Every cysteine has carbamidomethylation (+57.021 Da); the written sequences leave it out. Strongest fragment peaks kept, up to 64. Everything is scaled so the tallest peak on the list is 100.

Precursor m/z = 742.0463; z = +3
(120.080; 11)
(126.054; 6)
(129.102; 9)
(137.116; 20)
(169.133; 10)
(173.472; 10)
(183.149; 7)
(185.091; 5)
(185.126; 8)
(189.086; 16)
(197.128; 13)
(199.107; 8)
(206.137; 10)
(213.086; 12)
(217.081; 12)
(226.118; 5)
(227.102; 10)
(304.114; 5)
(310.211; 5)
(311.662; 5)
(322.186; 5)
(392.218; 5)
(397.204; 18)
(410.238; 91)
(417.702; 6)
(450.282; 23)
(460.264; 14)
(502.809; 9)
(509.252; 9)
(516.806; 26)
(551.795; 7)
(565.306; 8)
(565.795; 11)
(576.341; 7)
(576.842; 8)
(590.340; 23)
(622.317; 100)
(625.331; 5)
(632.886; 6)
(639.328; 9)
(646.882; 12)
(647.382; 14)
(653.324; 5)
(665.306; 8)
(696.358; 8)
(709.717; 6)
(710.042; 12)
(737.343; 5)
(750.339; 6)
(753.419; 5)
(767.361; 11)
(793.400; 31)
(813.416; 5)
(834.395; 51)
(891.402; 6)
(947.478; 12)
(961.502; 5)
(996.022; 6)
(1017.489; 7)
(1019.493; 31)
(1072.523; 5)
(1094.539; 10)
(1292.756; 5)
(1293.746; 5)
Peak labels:
120.08 → imm F
185.09 → PD-CO internal
185.13 → y1
206.14 → b2-H3PO4
213.09 → PD internal
226.12 → PQ internal
304.11 → b2
311.66 → y5++
410.24 → y3
417.70 → y7++
460.26 → b9-H3PO4++
509.25 → b9++
516.81 → b10-H3PO4++
565.80 → b10++
590.34 → b11-H3PO4++
622.32 → y5
639.33 → b11++
646.88 → b12-H3PO4++
647.38 → b12-H3PO4++ isotope
737.34 → y6
793.40 → b14-NH3++
834.40 → y7
947.48 → y8
1017.49 → b9
1094.54 → y9
1292.76 → b12-H3PO4
1293.75 → b12-H3PO4 isotope
Call: K(+8)S(ph)PR(+10)PAGPQLFLPDPDPQR(+10)
Certainty: almost certain, 99%
Elemental formula: C77[13C]18H151N18[15N]10O30P | Calculated mass: 2223.1196 Da | Error: -1.1 ppm | Explained intensity: 59% | Backbone bonds with an ion: 9 of 18 | Species: Homo sapiens | Stretches of unproven order: K1-S2, P3-Q9, P15-D16, P17-Q18

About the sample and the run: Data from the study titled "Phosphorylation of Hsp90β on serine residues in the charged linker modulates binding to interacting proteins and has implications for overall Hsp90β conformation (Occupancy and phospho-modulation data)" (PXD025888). In terms of species, the sample is from Homo sapiens. What were the spectra measured on? Orbitrap Fusion.